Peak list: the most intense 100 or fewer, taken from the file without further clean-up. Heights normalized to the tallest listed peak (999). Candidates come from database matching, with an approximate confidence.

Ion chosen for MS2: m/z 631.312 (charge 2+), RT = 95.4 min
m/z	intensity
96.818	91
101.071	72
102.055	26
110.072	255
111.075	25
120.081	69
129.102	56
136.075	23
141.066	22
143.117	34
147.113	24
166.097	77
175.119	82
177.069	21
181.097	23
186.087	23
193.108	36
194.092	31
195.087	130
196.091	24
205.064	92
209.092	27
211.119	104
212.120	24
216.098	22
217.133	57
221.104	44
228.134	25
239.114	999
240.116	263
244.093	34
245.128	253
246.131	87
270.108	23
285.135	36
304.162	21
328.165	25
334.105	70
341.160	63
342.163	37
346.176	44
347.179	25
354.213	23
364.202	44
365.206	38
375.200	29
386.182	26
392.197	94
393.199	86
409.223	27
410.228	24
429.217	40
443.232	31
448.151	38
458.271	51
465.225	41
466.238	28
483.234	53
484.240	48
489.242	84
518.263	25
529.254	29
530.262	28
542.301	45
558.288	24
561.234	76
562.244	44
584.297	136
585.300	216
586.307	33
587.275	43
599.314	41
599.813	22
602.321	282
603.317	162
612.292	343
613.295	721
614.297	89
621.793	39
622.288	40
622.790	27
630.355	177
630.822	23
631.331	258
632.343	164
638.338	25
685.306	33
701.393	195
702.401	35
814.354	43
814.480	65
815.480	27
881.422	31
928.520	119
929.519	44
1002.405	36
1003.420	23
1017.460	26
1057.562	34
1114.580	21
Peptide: M(+15.99)GENLVLNAER
Confidence: high, 99%
Not ruled out: none in contention
Modified residues: oxidation on M1
Formula: C51H88N16O19S
Peptide ends: one end was not made by the enzyme
Residues the ladder does not order: none
Fragment assignments: 102.055 [imm(E)] | 141.066 [b2-CH4SO+] | 175.119 [y1+] | 177.069 [a2+] | 205.064 [b2+] | 270.108 [b3-CH4SO+] | 304.162 [y2+] | 334.105 [b3+] | 375.200 [y3+] | 448.151 [b4+] | 489.242 [y4+] | 561.234 [b5+] | 585.300 [y5-NH3+] | 586.307 [y5-NH3+ 13C] | 599.314 [prec-CH4SO++] | 599.813 [prec-CH4SO++ 13C] | 602.321 [y5+] | 701.393 [y6+] | 702.401 [y6+ 13C] | 814.480 [y7+] | 815.480 [y7+ 13C] | 928.520 [y8+] | 929.519 [y8+ 13C] | 1057.562 [y9+] | 1114.580 [y10+]

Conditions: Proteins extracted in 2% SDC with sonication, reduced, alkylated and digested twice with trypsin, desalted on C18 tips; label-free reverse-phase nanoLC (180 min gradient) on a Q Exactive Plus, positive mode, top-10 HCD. The sample: organism: Synechococcus; treatment: cyanophage infection. The proteins underwent trypsin digestion. Fragmentation | HCD.